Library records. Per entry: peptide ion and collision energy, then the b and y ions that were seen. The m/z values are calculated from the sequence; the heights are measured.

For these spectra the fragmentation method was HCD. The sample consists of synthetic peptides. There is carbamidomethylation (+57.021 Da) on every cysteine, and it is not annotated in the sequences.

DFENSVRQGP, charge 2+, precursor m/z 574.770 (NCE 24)
116.071 ; intensité 38 <y1> / 173.092 ; intensité 41 <y2> / 263.103 ; intensité 87 <b2> / 301.151 ; intensité 18 <y3> / 322.180 ; intensité 1 <y6(2+)>
379.201 ; intensité 3 <y7(2+)> / 392.145 ; intensité 42 <b3> / 424.698 ; intensité 1 <b7(2+)> / 443.723 ; intensité 25 <y8(2+)> / 457.252 ; intensité 84 <y4>
488.728 ; intensité 4 <b8(2+)> / 506.188 ; intensité 12 <b4> / 517.239 ; intensité 22 <b9(2+)> / 556.320 ; intensité 45 <y5> / 593.220 ; intensité 19 <b5>
643.352 ; intensité 58 <y6> / 692.289 ; intensité 4 <b6> / 757.395 ; intensité 100 <y7> / 848.390 ; intensité 32 <b7> / 886.438 ; intensité 69 <y8>
976.448 ; intensité 28 <b8> / 1033.470 ; intensité 31 <b9>

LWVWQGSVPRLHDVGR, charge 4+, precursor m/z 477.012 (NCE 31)
175.119 ; intensité 13 <y1> / 232.140 ; intensité 2 <y2> / 300.171 ; intensité 38 <b2> / 317.182 ; intensité 2 <y8(3+)> / 331.209 ; intensité 37 <y3>
398.223 ; intensité 1 <y11(3+)> / 399.239 ; intensité 6 <b3> / 440.909 ; intensité 1 <y12(3+)> / 446.236 ; intensité 6 <y4> / 475.270 ; intensité 39 <y8(2+)>
502.936 ; intensité 4 <y13(3+)> / 524.804 ; intensité 8 <y9(2+)> / 568.320 ; intensité 12 <y10(2+)> / 585.318 ; intensité 4 <b4> / 596.831 ; intensité 100 <y11(2+)>
660.860 ; intensité 92 <y12(2+)> / 661.872 ; intensité 21 <b11(2+)> / 696.379 ; intensité 2 <y6> / 730.401 ; intensité 1 <b12(2+)> / 753.900 ; intensité 41 <y13(2+)>
803.434 ; intensité 5 <y14(2+)>

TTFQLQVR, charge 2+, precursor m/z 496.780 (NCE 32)
203.103 ; intensité 32 <b2> / 274.187 ; intensité 10 <y2> / 322.198 ; intensité 2 <y5(2+)> / 395.732 ; intensité 9 <y6(2+)> / 402.246 ; intensité 26 <y3>
478.230 ; intensité 2 <b4> / 515.330 ; intensité 69 <y4> / 643.389 ; intensité 69 <y5> / 790.457 ; intensité 100 <y6> / 891.505 ; intensité 7 <y7>

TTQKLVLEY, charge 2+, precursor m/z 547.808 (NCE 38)
182.081 ; intensité 100 <y1> / 203.103 ; intensité 17 <b2> / 311.124 ; intensité 5 <y2> / 331.161 ; intensité 7 <b3> / 336.208 ; intensité 2 <b6(2+)>
424.208 ; intensité 2 <y3> / 459.256 ; intensité 12 <b4> / 572.340 ; intensité 39 <b5> / 671.409 ; intensité 32 <b6> / 764.455 ; intensité 4 <y6>
784.493 ; intensité 10 <b7> / 892.514 ; intensité 2 <y7> / 913.535 ; intensité 2 <b8>

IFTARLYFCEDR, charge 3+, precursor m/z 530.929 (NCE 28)
175.119 ; intensité 4 <y1> / 261.160 ; intensité 7 <b2> / 290.146 ; intensité 3 <y2> / 419.188 ; intensité 1 <y3> / 579.219 ; intensité 3 <y4>
615.290 ; intensité 7 <y9(2+)> / 665.814 ; intensité 100 <y10(2+)> / 726.288 ; intensité 2 <y5> / 739.348 ; intensité 50 <y11(2+)>

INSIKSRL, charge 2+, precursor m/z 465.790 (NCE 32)
132.102 ; intensité 14 <y1> / 228.134 ; intensité 26 <b2> / 252.169 ; intensité 5 <y4(2+)> / 288.203 ; intensité 3 <y2> / 308.711 ; intensité 4 <y5(2+)>
315.166 ; intensité 22 <b3> / 352.227 ; intensité 30 <y6(2+)> / 375.235 ; intensité 30 <y3> / 400.243 ; intensité 14 <b7(2+)> / 409.248 ; intensité 100 <y7(2+)>
503.330 ; intensité 76 <y4> / 616.414 ; intensité 33 <y5> / 703.446 ; intensité 91 <y6> / 799.478 ; intensité 3 <b7> / 817.489 ; intensité 57 <y7>

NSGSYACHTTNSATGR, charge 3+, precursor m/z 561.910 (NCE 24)
202.082 ; intensité 28 <b2> / 232.140 ; intensité 1 <y2> / 259.104 ; intensité 3 <b3> / 333.188 ; intensité 4 <y3> / 346.136 ; intensité 4 <b4>
404.225 ; intensité 4 <y4> / 472.731 ; intensité 5 <y9(2+)> / 491.257 ; intensité 4 <y5> / 552.746 ; intensité 12 <y10(2+)> / 588.265 ; intensité 31 <y11(2+)>
605.300 ; intensité 6 <y6> / 669.796 ; intensité 32 <y12(2+)> / 706.348 ; intensité 6 <y7> / 713.312 ; intensité 27 <y13(2+)> / 741.823 ; intensité 100 <y14(2+)>
785.339 ; intensité 26 <y15(2+)> / 807.396 ; intensité 4 <y8> / 944.454 ; intensité 2 <y9> / 1104.485 ; intensité 2 <y10>

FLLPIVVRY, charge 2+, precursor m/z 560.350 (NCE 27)
182.081 ; intensité 2 <y1> / 261.160 ; intensité 62 <b2> / 373.732 ; intensité 41 <y6(2+)> / 374.244 ; intensité 22 <b3> / 430.274 ; intensité 28 <y7(2+)>
437.251 ; intensité 2 <y3> / 536.319 ; intensité 5 <y4> / 649.403 ; intensité 4 <y5> / 746.456 ; intensité 100 <y6> / 859.540 ; intensité 20 <y7>
972.624 ; intensité 1 <y8>

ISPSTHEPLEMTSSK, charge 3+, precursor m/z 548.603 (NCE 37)
147.113 ; intensité 23 <y1> / 201.123 ; intensité 31 <b2> / 234.145 ; intensité 21 <y2> / 321.177 ; intensité 22 <y3> / 422.225 ; intensité 26 <y4>
446.726 ; intensité 15 <y8(2+)> / 553.265 ; intensité 37 <y5> / 579.777 ; intensité 14 <y10(2+)> / 630.300 ; intensité 6 <y11(2+)> / 673.816 ; intensité 11 <y12(2+)>
682.308 ; intensité 36 <y6> / 722.343 ; intensité 20 <y13(2+)> / 765.859 ; intensité 7 <y14(2+)> / 795.392 ; intensité 17 <y7> / 892.444 ; intensité 100 <y8>
1021.487 ; intensité 23 <y9> / 1158.546 ; intensité 10 <y10>

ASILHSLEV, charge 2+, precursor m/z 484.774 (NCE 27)
118.086 ; intensité 100 <y1> / 159.076 ; intensité 27 <b2> / 247.129 ; intensité 13 <y2> / 272.160 ; intensité 15 <b3> / 385.245 ; intensité 13 <b4>
405.740 ; intensité 6 <y7(2+)> / 426.235 ; intensité 12 <b8(2+)> / 522.303 ; intensité 15 <b5> / 584.304 ; intensité 10 <y5> / 609.336 ; intensité 16 <b6>
697.388 ; intensité 18 <y6> / 722.420 ; intensité 25 <b7> / 810.472 ; intensité 20 <y7> / 851.462 ; intensité 74 <b8> / 897.504 ; intensité 9 <y8>

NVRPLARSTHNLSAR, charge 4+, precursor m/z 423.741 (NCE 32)
175.119 ; intensité 34 <y1> / 233.130 ; intensité 5 <y6(3+)> / 246.156 ; intensité 17 <y2> / 332.530 ; intensité 3 <b9(3+)> / 333.188 ; intensité 100 <y3>
370.220 ; intensité 3 <b3> / 378.216 ; intensité 17 <b10(3+)> / 404.251 ; intensité 5 <b7(2+)> / 409.230 ; intensité 3 <y11(3+)> / 416.230 ; intensité 45 <b11(3+)>
441.581 ; intensité 9 <y12(3+)> / 446.272 ; intensité 52 <y4> / 447.767 ; intensité 3 <b8(2+)> / 453.925 ; intensité 3 <b12(3+)> / 482.936 ; intensité 3 <b13(3+)>
493.615 ; intensité 3 <y13(3+)> / 498.291 ; intensité 53 <b9(2+)> / 526.638 ; intensité 5 <y14(3+)> / 556.800 ; intensité 2 <y10(2+)> / 560.315 ; intensité 33 <y5>
566.820 ; intensité 90 <b10(2+)> / 613.342 ; intensité 3 <y11(2+)> / 623.842 ; intensité 33 <b11(2+)> / 661.868 ; intensité 3 <y12(2+)>

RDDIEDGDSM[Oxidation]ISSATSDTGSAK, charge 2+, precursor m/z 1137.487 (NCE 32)
147.113 ; intensité 19 <y1> / 218.150 ; intensité 16 <y2> / 272.135 ; intensité 16 <b2> / 305.182 ; intensité 17 <y3> / 362.203 ; intensité 21 <y4>
387.162 ; intensité 33 <b3> / 463.251 ; intensité 74 <y5> / 500.246 ; intensité 5 <b4> / 578.278 ; intensité 14 <y6> / 629.289 ; intensité 21 <b5>
665.310 ; intensité 22 <y7> / 744.316 ; intensité 100 <b6> / 766.358 ; intensité 21 <y8> / 837.395 ; intensité 14 <y9> / 916.364 ; intensité 62 <b8>
924.427 ; intensité 19 <y10> / 1003.396 ; intensité 9 <b9> / 1011.459 ; intensité 24 <y11> / 1124.543 ; intensité 7 <y12> / 1150.432 ; intensité 10 <b10>
1263.516 ; intensité 16 <b11> / 1350.548 ; intensité 9 <b12> / 1358.610 ; intensité 9 <y14> / 1530.659 ; intensité 14 <y16> / 1696.697 ; intensité 5 <b16>
1811.724 ; intensité 9 <b17>

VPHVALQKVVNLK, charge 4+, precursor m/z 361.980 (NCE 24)
147.113 ; intensité 6 <y1> / 260.197 ; intensité 3 <y2> / 286.692 ; intensité 1 <y5(2+)> / 334.187 ; intensité 7 <b3> / 350.739 ; intensité 3 <y6(2+)>
374.240 ; intensité 4 <y3> / 414.769 ; intensité 2 <y7(2+)> / 416.931 ; intensité 20 <y11(3+)> / 437.269 ; intensité 4 <b8(2+)> / 449.282 ; intensité 100 <y12(3+)>
471.311 ; intensité 4 <y8(2+)> / 473.308 ; intensité 13 <y4> / 504.293 ; intensité 1 <b5> / 506.829 ; intensité 8 <y9(2+)> / 556.364 ; intensité 21 <y10(2+)>
572.377 ; intensité 17 <y5> / 617.377 ; intensité 1 <b6> / 624.893 ; intensité 18 <y11(2+)> / 700.472 ; intensité 11 <y6> / 828.530 ; intensité 2 <y7>
1012.651 ; intensité 2 <y9>

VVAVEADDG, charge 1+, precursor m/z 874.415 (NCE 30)
191.066 ; intensité 7 <y2> / 199.144 ; intensité 37 <b2> / 270.181 ; intensité 100 <b3> / 306.093 ; intensité 8 <y3> / 369.250 ; intensité 20 <b4>
377.130 ; intensité 7 <y4> / 498.292 ; intensité 9 <b5> / 506.173 ; intensité 9 <y5> / 569.329 ; intensité 3 <b6> / 605.241 ; intensité 4 <y6>
676.278 ; intensité 3 <y7> / 684.356 ; intensité 2 <b7>